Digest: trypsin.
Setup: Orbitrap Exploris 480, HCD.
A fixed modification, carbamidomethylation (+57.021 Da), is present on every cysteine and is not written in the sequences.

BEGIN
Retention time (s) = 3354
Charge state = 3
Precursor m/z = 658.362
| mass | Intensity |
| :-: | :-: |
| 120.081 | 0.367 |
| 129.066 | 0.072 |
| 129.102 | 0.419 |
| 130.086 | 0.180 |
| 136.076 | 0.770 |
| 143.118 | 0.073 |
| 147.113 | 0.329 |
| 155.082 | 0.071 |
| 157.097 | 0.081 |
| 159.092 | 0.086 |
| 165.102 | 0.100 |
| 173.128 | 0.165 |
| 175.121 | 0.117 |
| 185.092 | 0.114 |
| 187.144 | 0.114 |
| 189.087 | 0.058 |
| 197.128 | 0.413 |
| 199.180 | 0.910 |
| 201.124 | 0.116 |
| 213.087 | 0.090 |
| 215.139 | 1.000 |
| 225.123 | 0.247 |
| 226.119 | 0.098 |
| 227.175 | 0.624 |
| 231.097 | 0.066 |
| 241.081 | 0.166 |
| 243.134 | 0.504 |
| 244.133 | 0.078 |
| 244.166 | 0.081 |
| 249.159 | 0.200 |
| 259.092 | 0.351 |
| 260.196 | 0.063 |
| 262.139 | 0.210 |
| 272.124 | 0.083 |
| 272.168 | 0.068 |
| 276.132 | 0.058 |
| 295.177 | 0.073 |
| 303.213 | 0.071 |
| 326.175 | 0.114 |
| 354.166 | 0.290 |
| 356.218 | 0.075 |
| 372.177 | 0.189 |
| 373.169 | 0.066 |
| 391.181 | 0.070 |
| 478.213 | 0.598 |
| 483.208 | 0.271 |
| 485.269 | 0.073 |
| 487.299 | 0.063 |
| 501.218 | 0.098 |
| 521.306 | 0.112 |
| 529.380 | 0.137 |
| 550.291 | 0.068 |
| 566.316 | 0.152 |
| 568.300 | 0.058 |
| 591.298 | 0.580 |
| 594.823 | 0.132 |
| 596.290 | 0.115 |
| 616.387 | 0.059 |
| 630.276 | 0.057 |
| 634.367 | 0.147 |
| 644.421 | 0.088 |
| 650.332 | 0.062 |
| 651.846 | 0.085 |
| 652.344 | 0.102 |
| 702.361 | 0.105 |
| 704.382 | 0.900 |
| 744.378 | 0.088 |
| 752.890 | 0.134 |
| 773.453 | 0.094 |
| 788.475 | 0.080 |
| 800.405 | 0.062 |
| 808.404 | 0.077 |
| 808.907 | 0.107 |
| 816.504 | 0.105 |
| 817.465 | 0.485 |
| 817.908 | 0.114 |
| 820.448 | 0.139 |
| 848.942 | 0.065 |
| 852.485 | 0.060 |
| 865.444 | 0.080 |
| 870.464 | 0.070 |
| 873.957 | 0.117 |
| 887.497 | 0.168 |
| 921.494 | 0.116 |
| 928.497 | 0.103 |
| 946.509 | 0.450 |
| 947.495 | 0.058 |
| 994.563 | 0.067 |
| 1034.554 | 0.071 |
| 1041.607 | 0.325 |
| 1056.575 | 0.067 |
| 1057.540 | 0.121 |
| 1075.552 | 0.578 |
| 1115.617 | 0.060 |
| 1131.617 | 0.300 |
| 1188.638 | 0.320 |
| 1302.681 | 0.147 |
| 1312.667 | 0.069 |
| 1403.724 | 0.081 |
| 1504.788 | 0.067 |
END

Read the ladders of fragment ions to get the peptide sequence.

Neutral precursor mass: 1972.064 Da, from m/z 658.362 at charge 3+.

y fragments, read from the C-terminus, starting with one water and one proton (19.018):
y1 147.113: +128.095 = K
y2 303.213: +156.100 = R
y4 529.380: +226.167 = possibly L/I + L/I
y5 644.421: +115.041 = D
y6 773.453: +129.032 = E
y7 887.497: +114.044 = N
y8 1034.554: +147.057 = F
y9 1131.617: +97.063 = P
y10 1188.638: +57.021 = G
y11 1302.681: +114.043 = N
y12 1403.724: +101.043 = T
y13 1504.788: +101.064 = T
Intact peptide (MH+) less the final y ion: 468.28 = a gap, not read here

So far the sequence reads <468.28>TTNGPFNED<226.167>RK, with masses in place of the unread parts.

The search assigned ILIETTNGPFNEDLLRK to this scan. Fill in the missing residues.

Gap 468.28 -> ILIE (468.295)
Gap 226.167 -> LL (226.168)
The peptide's calculated mass is 1972.063 Da.

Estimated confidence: 99%
Annotation: 120.081 = imm F, 129.102 = y1-H2O, 130.086 = y1-NH3, 147.113 = y1, 199.180 = a2, 227.175 = b2, 303.213 = y2, 356.218 = int(LIE), 529.380 = y4, 566.316 = y9++, 594.823 = y10++, 644.421 = y5, 651.846 = y11++, 652.344 = y11++ iso1, 702.361 = y12++, 744.378 = y13-NH3++, 752.890 = y13++, 773.453 = y6, 808.404 = y14-H2O++, 808.907 = y14-NH3++, 865.444 = y15-NH3++, 870.464 = y7-NH3, 873.957 = y15++, 887.497 = y7, 921.494 = b9-H2O, 1034.554 = y8, 1131.617 = y9, 1188.638 = y10, 1302.681 = y11, 1312.667 = b12-NH3, 1403.724 = y12, 1504.788 = y13